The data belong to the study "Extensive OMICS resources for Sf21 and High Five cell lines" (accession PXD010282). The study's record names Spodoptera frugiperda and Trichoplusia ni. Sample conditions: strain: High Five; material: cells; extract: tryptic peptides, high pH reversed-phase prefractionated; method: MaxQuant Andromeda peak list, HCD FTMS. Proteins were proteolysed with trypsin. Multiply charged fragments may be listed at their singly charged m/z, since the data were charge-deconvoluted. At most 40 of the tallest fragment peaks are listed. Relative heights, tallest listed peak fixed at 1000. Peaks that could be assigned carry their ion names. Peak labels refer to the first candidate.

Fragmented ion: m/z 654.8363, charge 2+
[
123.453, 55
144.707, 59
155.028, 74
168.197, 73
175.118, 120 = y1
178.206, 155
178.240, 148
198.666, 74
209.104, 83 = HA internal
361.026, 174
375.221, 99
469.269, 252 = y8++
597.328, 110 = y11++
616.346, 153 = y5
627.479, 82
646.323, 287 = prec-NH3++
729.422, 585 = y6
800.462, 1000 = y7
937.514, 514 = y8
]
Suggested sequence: DAGQHALLEAQR
Probability: 0.99
Other contenders: none close
Modifications: none; Elemental formula: C54H89N19O19; Backbone bonds with an ion: 6 of 11; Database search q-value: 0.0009; Neutral mass: 1307.658 Da